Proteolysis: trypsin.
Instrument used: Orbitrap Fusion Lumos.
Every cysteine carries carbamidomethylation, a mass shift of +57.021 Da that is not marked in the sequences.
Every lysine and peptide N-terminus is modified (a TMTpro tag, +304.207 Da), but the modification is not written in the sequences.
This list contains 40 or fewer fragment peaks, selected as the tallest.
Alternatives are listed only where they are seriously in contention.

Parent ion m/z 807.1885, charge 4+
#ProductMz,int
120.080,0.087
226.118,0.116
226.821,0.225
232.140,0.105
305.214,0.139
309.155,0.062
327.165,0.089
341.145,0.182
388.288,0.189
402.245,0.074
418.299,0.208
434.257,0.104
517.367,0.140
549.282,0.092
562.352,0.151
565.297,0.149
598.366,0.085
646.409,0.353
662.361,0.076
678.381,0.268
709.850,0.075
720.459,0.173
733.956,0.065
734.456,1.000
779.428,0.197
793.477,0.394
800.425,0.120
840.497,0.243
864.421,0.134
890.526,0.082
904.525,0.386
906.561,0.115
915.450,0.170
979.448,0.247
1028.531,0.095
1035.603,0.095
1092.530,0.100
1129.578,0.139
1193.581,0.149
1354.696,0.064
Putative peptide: IVEFIEKPDQPQTLDSDIM[+15.9949]AVGR
Certainty: 65%
Next best: IVEFIEKPDQPQTLDSDLM[+15.9949]AVGR, probability 35%
Fragment annotation for the leading candidate: 120.080 [F immonium] | 226.118 [QP internal] | 232.140 [y2] | 305.214 [whole tag] | 309.155 [PQT-H2O internal] | 327.165 [PQT internal] | 341.145 [PDQ internal] | 402.245 [y4] | 418.299 [b1] | 517.367 [b2] | 549.282 [y5] | 562.352 [EK internal] | 598.366 [y6-CH4SO] | 646.409 [b3] | 662.361 [y6] | 709.850 [y13²⁺] | 734.456 [b7²⁺] | 793.477 [b4] | 800.425 [y8-CH4SO] | 840.497 [b9²⁺] | 864.421 [y8] | 904.525 [b10²⁺] | 906.561 [b5] | 915.450 [y9-CH4SO] | 979.448 [y9] | 1028.531 [y10-CH4SO] | 1035.603 [b6] | 1092.530 [y10] | 1129.578 [y11-CH4SO] | 1193.581 [y11] | 1354.696 [y13-CH4SO]